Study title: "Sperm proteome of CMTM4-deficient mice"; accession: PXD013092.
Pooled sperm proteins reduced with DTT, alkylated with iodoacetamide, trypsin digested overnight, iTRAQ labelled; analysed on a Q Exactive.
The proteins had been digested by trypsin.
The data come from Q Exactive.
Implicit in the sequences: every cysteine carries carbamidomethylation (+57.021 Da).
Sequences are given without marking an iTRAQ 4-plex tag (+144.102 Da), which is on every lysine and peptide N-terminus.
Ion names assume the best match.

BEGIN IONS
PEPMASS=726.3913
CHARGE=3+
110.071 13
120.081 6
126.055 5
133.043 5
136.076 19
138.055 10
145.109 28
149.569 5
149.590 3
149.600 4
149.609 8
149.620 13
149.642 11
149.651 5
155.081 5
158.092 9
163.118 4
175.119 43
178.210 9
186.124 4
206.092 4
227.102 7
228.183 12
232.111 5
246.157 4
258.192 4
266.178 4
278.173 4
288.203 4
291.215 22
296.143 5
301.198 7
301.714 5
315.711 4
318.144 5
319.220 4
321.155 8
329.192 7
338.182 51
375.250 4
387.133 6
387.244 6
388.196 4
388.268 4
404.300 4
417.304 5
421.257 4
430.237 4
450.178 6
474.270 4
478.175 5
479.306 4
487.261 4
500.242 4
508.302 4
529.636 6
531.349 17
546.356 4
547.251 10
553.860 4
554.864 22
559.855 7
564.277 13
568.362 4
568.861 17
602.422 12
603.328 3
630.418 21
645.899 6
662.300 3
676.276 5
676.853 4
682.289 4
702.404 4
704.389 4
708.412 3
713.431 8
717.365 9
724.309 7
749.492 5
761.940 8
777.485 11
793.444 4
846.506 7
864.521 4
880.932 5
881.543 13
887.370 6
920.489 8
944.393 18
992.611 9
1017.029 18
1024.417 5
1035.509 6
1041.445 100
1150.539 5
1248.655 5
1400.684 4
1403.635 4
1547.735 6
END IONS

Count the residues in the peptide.
Its length is 14 residues.

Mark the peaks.
120.08 → immonium F
133.04 → immonium C(cam)
136.08 → immonium Y
145.11 → whole tag
155.08 → PG internal
158.09 → y1-NH3
175.12 → y1
227.10 → PE internal
266.18 → b2²⁺
315.71 → b3²⁺
318.14 → PGY internal
321.16 → y2-NH3
338.18 → y2
387.13 → CPE internal
417.30 → b1
478.18 → PGYC internal
531.35 → b2
547.25 → y4-NH3
559.86 → b6-H2O²⁺
564.28 → y4
568.86 → b6²⁺
602.42 → a3
630.42 → b3
645.90 → b8²⁺
724.31 → y5
749.49 → a4
777.49 → b4
846.51 → b5-H2O
864.52 → b5
880.93 → y13²⁺
887.37 → y6
920.49 → b12²⁺
944.39 → y7
1024.42 → y8-NH3
1041.45 → y8
1400.68 → y10
1547.74 → y11

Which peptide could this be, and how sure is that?
KNVFSKPGYCPEYR - firm

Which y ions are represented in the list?
y1, y2, y4, y5, y6, y7, y8, y10, y11 and y13.

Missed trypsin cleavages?
1, on the C-terminal side of K1.

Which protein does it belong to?
WAP four-disulfide core domain protein 15B (Wfdc15b, Q9JHY4), residues 27 to 40.

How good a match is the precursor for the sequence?
m/z calculated: 726.3894. Resulting error: +2.6 ppm.